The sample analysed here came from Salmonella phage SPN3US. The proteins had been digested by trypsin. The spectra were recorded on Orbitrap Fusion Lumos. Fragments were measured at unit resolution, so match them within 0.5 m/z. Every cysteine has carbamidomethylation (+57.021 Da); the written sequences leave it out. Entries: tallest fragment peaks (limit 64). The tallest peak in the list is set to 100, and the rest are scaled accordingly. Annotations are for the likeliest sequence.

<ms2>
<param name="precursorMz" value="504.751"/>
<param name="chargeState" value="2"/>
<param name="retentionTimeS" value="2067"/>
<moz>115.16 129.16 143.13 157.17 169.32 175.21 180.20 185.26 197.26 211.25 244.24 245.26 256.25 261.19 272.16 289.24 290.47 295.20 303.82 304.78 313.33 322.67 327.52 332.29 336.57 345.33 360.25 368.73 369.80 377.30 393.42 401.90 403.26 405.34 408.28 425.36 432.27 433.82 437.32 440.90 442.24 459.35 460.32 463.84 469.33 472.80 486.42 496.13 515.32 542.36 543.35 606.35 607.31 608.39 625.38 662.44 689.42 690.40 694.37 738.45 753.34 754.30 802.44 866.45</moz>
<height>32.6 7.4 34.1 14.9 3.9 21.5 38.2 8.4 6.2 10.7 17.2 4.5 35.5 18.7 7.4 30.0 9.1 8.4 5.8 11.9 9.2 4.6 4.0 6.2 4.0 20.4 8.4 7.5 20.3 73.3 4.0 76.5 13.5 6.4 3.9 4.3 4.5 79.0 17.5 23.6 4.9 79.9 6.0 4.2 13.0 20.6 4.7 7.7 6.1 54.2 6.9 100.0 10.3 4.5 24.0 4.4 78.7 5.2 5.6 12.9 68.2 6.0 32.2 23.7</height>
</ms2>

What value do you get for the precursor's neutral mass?
1007.487 Da, where the mass equals 2 times (m/z − 1.00728).

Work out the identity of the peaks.
175.21 y1, 289.24 y2, 459.35 y4, 606.35 y5, 303.82 y5++, 753.34 y6, 377.30 y6++, 866.45 y7, 433.82 y7++, 469.33 y8++, 143.13 b2, 256.25 b3, 403.26 b4, 607.31 b6, 157.17 y1-H2O, 272.16 y2-NH3, 442.24 y4-NH3, 115.16 a2, 460.32 y4 isotope, 608.39 b6 isotope, 754.30 y6 isotope

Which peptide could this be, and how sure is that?
- AALM(+15.99)M(+15.99)GINR (firm)

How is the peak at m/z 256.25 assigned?
The signal at m/z 256.25 is annotated b3: the first 3 residues (AAL), charge 1+.

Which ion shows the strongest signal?
The signal at m/z 606.35 is annotated y5: the last 5 residues (MGINR), charge 1+.

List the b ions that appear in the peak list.
b2, b3, b4 and b6.